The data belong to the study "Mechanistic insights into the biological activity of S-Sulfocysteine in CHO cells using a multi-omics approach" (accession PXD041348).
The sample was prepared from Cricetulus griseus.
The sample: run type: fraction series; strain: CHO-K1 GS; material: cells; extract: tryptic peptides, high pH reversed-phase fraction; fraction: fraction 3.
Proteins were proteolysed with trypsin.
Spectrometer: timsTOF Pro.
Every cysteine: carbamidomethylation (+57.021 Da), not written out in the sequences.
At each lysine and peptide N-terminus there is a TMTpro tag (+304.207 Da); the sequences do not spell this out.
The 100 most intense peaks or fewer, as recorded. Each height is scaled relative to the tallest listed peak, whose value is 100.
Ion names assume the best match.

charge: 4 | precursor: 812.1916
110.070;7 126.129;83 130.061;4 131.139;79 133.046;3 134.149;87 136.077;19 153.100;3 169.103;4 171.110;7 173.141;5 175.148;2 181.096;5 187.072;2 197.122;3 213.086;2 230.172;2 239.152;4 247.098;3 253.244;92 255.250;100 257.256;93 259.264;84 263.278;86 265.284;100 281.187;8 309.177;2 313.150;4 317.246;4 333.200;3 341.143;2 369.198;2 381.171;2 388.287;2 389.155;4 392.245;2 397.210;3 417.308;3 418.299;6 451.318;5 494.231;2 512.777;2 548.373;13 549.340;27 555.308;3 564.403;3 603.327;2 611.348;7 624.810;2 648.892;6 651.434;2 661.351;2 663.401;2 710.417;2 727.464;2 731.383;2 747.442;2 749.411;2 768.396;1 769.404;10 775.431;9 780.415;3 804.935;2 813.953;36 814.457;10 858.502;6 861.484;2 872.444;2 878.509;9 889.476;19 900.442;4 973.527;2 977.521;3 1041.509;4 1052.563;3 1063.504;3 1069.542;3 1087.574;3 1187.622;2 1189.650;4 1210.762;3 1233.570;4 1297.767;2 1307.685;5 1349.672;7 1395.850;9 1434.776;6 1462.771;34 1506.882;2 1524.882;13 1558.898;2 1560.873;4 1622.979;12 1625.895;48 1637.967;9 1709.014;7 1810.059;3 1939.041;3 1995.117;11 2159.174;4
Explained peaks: 134.149: reporter ion, 126.129: reporter ion, 131.139: reporter ion, 549.340: b2, 136.077: Imm-Y, 889.476: b5, 1524.882: y8, 548.373: y2, 775.431: b4, 1637.967: y9, 1395.850: y7, 1709.014: y10, 1349.672: b19^2, 648.892: y6^2, 418.299: b1, 1307.685: b9, 451.318: y1, 2159.174: y14, 1810.059: y11, 1087.574: b7, 1506.882: y8-H2O, 663.401: y3, 861.484: a5, 747.442: a4, 872.444: b5-NH3
Match: LMPENPTYGETAIEVSNKDPK
ID confidence: 0.99
Calculated monoisotopic mass: 3244.7471 Da; Precursor mass error: -3.0 ppm; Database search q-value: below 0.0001